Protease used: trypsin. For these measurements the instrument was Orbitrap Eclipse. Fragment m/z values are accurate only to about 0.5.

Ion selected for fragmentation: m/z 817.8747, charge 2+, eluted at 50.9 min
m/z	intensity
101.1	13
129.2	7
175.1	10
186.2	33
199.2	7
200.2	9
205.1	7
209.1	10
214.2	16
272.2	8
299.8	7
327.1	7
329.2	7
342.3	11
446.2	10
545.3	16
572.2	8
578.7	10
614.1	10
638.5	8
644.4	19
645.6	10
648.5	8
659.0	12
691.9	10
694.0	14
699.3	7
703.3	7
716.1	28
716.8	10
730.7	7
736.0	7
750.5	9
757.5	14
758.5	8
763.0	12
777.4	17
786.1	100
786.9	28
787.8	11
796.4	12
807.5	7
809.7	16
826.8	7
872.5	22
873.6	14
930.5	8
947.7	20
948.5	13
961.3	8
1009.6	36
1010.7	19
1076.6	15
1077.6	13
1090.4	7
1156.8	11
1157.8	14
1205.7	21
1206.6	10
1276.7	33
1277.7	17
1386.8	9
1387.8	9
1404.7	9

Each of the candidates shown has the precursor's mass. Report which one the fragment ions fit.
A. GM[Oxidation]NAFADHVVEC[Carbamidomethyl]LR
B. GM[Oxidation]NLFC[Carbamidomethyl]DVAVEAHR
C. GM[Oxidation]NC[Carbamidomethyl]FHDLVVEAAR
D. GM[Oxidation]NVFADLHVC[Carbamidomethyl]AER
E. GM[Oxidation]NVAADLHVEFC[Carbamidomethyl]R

GM[Oxidation]NC[Carbamidomethyl]FHDLVVEAAR (C). Match counts for b and y ions: 5 for A, 5 for B, 15 for C, 5 for D and 5 for E.

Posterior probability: 0.99
What each peak is: y1 at 175.1 | b2 at 205.1 | y4 at 446.2 | y5 at 545.3 | y6 at 644.4 | y11²⁺ at 659.0 | y12²⁺ at 716.1 | y7 at 757.5 | y7 M+1 at 758.5 | y8 at 872.5 | y8 M+1 at 873.6 | y9 at 1009.6 | y9 M+1 at 1010.7 | b9 at 1090.4 | y10 at 1156.8